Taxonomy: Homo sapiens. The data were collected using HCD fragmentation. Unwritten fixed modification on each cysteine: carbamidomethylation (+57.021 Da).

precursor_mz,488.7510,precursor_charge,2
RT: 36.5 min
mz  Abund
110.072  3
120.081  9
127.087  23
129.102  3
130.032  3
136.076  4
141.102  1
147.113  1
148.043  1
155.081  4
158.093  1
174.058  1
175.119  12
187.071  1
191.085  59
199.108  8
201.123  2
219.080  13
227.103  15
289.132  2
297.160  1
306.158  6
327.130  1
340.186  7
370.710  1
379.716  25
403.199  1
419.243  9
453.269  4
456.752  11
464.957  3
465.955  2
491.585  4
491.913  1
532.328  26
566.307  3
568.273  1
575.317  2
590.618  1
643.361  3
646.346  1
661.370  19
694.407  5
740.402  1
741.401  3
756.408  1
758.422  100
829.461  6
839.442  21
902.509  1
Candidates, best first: {"M(+15.99)APEILMR": "confident"}
Calculated mass: 975.4882 Da | Intensity explained: 76% | Bond coverage: 7 of 7 | Source protein: Ribosomal protein S6 kinase beta-1 (RPS6KB1, P23443) | Location: 260-267 | Species: Homo sapiens
Assigned peaks: y1 175.12, y2 306.16, y3 419.24, y4 532.33, y5 661.37, y6 758.42, y6++ 379.72, y7 829.46, b2 219.08, y1-NH3 158.09, y2-NH3 289.13, y5-H2O 643.36, y6-NH3 741.40, y6-H2O++ 370.71, b2-CH4SO 155.08, a2 191.09, parent-CH4SO++ 456.75, internal-PE-CO 199.11, internal-PE 227.10, internal-PEI 340.19, internal-PEIL 453.27